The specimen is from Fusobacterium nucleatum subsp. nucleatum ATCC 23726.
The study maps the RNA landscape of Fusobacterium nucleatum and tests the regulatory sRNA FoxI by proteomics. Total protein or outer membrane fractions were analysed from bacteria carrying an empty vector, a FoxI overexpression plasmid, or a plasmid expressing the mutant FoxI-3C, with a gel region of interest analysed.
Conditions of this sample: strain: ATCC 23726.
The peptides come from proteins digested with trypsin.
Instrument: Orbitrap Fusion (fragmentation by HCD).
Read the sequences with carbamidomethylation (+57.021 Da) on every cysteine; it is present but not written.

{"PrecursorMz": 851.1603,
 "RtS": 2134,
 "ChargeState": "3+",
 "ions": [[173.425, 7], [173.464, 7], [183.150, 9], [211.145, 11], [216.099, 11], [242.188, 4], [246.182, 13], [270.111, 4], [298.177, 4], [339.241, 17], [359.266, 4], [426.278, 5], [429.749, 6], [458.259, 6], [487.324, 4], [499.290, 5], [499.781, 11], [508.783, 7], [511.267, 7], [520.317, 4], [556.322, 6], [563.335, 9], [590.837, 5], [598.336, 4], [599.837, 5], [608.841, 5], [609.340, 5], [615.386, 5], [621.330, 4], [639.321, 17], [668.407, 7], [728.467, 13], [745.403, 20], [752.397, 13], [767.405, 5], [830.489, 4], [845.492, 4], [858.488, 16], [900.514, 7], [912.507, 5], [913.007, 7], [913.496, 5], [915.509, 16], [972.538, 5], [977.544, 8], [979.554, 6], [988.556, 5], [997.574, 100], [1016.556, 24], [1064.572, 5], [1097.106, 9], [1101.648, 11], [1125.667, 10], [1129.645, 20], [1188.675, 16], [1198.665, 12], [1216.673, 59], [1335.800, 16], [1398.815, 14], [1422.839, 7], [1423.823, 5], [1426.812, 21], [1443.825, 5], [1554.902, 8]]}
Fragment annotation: 246.182 y(2) +VK | 359.266 y(3) +I | 487.324 y(4) +Q | 615.386 y(6) +GA | 728.467 y(7) +L | 900.514 y(9) +GD | 997.574 y(10) +P | 499.290 y(10)^2 | 1125.667 y(11) +K | 563.335 y(11)^2 | 1335.800 y(13) +PL | 668.407 y(13)^2 | 1422.839 y(14) +S | 598.336 b(6) | 745.403 b(7) +F | 858.488 b(8) +L | 429.749 b(8)^2 | 915.509 b(9) +G | 458.259 b(9)^2 | 1016.556 b(10) +T | 508.783 b(10)^2 | 1129.645 b(11) +L | 1216.673 b(12) +S | 608.841 b(12)^2 | 1426.812 b(14) +PL | 1554.902 b(15) +K | 912.507 b(18)^2 +PGD | 1097.106 b(22)^2 | 979.554 y(10)-18 | 499.781 b(10)-18^2 | 556.322 b(11)-18^2 | 1198.665 b(12)-18 | 599.837 b(12)-18^2 | 988.556 b(20)-18^2 | 830.489 a(8) | 1101.648 a(11) | 1188.675 a(12) | 1398.815 a(14) | 845.492 prec-17^3 | 183.150 internal PL-28 | 211.145 internal PL | 242.188 internal LK | 270.111 internal PGD | 298.177 internal LSP | 339.241 internal PLK | 609.340 b(12)^2 isotope | 913.007 b(18)^2 isotope
Leading candidate: [Delta:H(2)C(2)]-RSAIGSFLGTLSPLKPGDLGAQIVK
How sure: 0.30